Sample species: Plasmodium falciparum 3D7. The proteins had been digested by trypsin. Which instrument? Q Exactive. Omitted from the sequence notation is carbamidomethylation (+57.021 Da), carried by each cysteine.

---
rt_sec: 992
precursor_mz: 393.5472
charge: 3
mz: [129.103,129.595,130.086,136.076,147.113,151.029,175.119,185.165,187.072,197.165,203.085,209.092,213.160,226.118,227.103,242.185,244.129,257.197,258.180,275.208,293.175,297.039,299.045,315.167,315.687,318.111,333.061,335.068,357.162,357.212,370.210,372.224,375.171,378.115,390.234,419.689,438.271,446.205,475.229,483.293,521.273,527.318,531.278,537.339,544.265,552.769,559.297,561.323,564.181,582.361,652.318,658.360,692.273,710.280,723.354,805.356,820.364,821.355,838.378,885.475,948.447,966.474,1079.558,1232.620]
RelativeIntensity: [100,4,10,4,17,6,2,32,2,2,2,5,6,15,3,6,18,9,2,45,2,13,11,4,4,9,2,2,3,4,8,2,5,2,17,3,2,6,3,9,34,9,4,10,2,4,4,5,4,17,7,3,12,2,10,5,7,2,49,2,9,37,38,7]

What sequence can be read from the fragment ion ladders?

Precursor: m/z 393.5472; charge: 3+; neutral mass: 1177.620 Da.

y series read C-terminus first; origin at water plus a proton (19.018):
y1 147.113: +128.095 = K
y2 275.208: +128.095 = K
y3 390.234: +115.026 = D
y4 521.273: +131.039 = M
y5 652.318: +131.045 = M
y6 723.354: +71.036 = A
y7 838.378: +115.024 = D
y8 966.474: +128.096 = K
y9 1079.558: +113.084 = L/I
Whole peptide (MH+) minus the last y ion: 99.07 = V

b-ion ladder, read starting at the N-terminus, from a single proton (1.007):
b2 213.160: +212.153 = perhaps L/I + V (order unknown)
b ion 527.318: +314.158 = perhaps K + W (order unknown)
b ion 658.360: +131.042 = M

Sequence matched: VLKDAMMDKK (theoretical mass 1177.620 Da). The mass differences alone cannot distinguish L from I.

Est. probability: 0.99
Marked peaks: 147.113 y1 +K, 275.208 y2 +K, 390.234 y3 +D, 521.273 y4 +M, 652.318 y5 +M, 723.354 y6 +A, 838.378 y7 +D, 419.689 y7++, 966.474 y8 +K, 1079.558 y9 +L, 213.160 b2 +VL, 527.318 b5 +KDA, 658.360 b6 +M, 129.103 y1-H2O, 130.086 y1-NH3, 257.197 y2-H2O, 258.180 y2-NH3, 129.595 y2-NH3++, 372.224 y3-H2O, 820.364 y7-H2O, 821.355 y7-NH3, 475.229 y8-NH3++, 531.278 y9-H2O++, 438.271 b4-H2O, 185.165 a2, 187.072 internal-DA, 203.085 internal-AM, 242.185 internal-LK, 244.129 internal-KD, 315.167 internal-KDA, 318.111 internal-DAM, 357.212 internal-LKD, 375.171 internal-MDK, 378.115 internal-MMD, 446.205 internal-KDAM